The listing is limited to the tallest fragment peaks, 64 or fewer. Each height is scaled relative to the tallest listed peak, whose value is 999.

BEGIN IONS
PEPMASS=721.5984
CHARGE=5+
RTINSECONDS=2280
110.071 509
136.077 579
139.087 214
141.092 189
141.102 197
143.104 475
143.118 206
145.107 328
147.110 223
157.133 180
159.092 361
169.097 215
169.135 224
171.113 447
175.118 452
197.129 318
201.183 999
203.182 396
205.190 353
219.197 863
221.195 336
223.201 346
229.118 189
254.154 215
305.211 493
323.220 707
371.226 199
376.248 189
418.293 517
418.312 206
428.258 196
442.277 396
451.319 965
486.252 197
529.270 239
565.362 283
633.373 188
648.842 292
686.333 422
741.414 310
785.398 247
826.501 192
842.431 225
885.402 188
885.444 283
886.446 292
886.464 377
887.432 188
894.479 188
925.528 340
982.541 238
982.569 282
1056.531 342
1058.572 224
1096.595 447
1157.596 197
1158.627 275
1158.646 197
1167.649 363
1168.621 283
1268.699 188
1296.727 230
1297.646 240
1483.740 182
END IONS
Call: (+304.21)-HIADLAGNAEVILPVPAFNVINGGSHAGNK(+304.21), 90%
Modifications: an iTRAQ 8-plex tag on the N-terminus and an iTRAQ 8-plex tag on K30 | Calculated mass: 3602.9783 Da | Precursor error: -6.3 ppm | Intensity explained: 24% | Bond coverage: 9 of 29 | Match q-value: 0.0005 | Source protein: phosphopyruvate hydratase (ENO1, A0ABI8AHC4) | Position in protein: 133-162 | Species: Felis catus | Measured neutral mass: 3602.956 Da | Stretches of unproven order: I2-D4, L5-A6, V11-G28
Peak labels: y1+ 451.319; y2+ 565.362; b1+ 442.277; b4+ 741.414; b6+ 925.528; b7+ 982.569; b8+ 1096.595; b9+ 1167.649; b10++ 648.842; b18-NH3++ 1058.572; imm H 110.071; intact tag 305.211

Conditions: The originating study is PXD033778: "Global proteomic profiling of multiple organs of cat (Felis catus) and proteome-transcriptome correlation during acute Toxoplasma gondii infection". The sample derives from Felis catus. Digestion: trypsin. Acquisition instrument: TripleTOF 5600.